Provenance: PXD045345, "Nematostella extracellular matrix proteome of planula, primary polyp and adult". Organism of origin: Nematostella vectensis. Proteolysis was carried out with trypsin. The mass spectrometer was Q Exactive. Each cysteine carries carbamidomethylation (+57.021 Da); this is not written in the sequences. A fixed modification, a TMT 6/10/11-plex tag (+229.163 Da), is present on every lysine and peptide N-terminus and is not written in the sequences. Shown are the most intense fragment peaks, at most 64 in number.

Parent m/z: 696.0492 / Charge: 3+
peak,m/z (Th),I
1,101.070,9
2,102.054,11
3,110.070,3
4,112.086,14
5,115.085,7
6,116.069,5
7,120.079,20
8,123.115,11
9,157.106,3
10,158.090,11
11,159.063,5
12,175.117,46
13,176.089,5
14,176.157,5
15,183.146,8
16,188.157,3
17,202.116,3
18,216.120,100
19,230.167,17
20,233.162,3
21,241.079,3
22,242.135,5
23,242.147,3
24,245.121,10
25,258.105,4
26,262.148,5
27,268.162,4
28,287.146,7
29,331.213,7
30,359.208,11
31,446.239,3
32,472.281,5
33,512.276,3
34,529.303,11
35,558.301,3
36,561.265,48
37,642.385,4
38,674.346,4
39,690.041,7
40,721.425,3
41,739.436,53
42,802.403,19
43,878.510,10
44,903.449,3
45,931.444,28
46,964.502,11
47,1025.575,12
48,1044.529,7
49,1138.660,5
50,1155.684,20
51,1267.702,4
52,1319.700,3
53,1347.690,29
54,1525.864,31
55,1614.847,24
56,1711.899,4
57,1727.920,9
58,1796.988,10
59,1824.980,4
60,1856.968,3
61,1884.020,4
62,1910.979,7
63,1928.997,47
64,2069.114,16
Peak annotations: {"175.117": "y1 +R", "262.148": "y2 +S", "472.281": "y4 +PI", "529.303": "y5 +G", "642.385": "y6 +L", "739.436": "y7 +P", "1155.684": "y10 +LFR", "1525.864": "y13 +LQE", "1727.920": "y15 +SD", "359.208": "b1 +E", "446.239": "b2 +S", "561.265": "b3 +D", "674.346": "b4 +L", "802.403": "b5 +Q", "931.444": "b6 +E", "1044.529": "b7 +L", "1347.690": "b9 +FR", "1614.847": "b12 +PLG", "1711.899": "b13 +P", "1824.980": "b14 +I", "157.106": "y1-H2O", "158.090": "y1-NH3", "245.121": "y2-NH3", "512.276": "y5-NH3", "721.425": "y7-H2O", "878.510": "y8-NH3", "1025.575": "y9-NH3", "1138.660": "y10-NH3", "1267.702": "y11-NH3", "331.213": "a1", "903.449": "a6", "1319.700": "a9", "1796.988": "a14", "690.041": "prec-H2O+++", "242.147": "int(LQ)", "258.105": "int(QE)", "268.162": "int(PLG)", "101.070": "immonium Q", "102.054": "immonium E", "112.086": "immonium R-NH3", "120.079": "immonium F", "230.167": "whole tag"}
Sequences that fit: {"ESDLQELFRPLGPISR": 0.99}
Elemental formula: C90[13C]4H153N24[15N]O28
Mass error: -7.8 ppm
Share of listed intensity explained: 67%
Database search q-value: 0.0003
From protein: Eukaryotic translation initiation factor 3 subunit G (v1g171563, A7SKE9)
Order taken from the database: F8-R9